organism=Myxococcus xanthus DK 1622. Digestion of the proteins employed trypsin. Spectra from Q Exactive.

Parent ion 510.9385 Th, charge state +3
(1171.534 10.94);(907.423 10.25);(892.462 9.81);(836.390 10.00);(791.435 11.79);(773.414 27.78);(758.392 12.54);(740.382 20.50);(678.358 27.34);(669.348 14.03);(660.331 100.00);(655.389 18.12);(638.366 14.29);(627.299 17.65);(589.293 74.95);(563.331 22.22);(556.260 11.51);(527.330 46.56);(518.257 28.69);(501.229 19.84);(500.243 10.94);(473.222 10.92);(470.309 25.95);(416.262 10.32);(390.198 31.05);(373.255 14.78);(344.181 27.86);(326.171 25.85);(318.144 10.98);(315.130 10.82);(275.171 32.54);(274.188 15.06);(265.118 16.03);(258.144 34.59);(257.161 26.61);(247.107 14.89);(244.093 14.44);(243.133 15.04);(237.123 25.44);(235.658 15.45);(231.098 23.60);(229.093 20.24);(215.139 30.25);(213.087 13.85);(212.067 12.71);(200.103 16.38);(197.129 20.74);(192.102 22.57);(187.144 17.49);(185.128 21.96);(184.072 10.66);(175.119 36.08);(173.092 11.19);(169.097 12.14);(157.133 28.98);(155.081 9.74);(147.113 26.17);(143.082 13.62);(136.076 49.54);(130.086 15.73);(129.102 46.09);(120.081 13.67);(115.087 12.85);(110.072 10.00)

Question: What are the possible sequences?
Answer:
1. ITELETALAAQDQK, 99%

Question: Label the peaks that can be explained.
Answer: internal-AA-CO at 115.087, y1-H2O+ at 129.102, y1-NH3+ at 130.086, internal-AA at 143.082, y1+ at 147.113, internal-TA-H2O at 155.081, internal-AL-CO at 157.133, internal-TA at 173.092, internal-AL at 185.128, a2+ at 187.144, b2-H2O+ at 197.129, internal-AQ at 200.103, internal-TE-H2O at 213.087, b2+ at 215.139, internal-TE at 231.098, internal-EL at 243.133, internal-QD at 244.093, y2-H2O+ at 257.161, y2-NH3+ at 258.144, y2+ at 275.171, internal-AQD at 315.130, b3-H2O+ at 326.171, b3+ at 344.181, y3+ at 390.198, internal-TELE at 473.222, y4-H2O+ at 500.243, y4-NH3+ at 501.229, y4+ at 518.257, y5+ at 589.293, y6+ at 660.331, b6-H2O+ at 669.348, b7-H2O+ at 740.382, b7+ at 758.392, y7+ at 773.414
Probable co-eluting peptide: YTAAQLEGHEAIVQGPVVR [z=4] - y1+ at 175.119, b2+ at 265.118, y2+ at 274.188, y3+ at 373.255, y4+ at 470.309, y5+ at 527.330, y6+ at 655.389, b11+ at 1171.534